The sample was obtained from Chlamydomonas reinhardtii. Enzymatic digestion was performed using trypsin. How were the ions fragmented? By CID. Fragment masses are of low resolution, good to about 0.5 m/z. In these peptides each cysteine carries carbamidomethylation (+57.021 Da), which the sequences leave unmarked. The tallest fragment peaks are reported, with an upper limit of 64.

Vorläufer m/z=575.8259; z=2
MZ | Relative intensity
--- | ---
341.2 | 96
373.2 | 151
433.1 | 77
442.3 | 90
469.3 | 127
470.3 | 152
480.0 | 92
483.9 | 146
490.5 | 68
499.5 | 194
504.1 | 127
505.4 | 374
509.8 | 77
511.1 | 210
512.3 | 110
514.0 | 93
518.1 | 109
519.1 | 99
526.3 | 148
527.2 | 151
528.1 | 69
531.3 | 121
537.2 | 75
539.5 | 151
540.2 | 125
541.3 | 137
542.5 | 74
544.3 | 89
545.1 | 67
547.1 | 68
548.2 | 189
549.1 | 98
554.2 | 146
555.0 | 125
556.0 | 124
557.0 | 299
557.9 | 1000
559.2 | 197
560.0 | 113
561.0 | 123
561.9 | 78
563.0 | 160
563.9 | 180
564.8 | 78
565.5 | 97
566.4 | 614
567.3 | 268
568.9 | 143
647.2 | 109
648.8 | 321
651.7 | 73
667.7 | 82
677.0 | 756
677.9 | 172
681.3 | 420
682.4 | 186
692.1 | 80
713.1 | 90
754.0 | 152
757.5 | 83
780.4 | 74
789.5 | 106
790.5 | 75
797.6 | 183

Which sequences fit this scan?
LAEGVPDKPPK
Certainty: 99%

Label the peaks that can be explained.
y(3) 341.2, y(4) 469.3, y(6) 681.3, y(7) 780.4, b(5) 470.3

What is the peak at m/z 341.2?
m/z 341.2 is due to y(3), that is, the last 3 residues (PPK), charge 1+.

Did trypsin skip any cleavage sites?
Zero.

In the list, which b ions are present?
b5.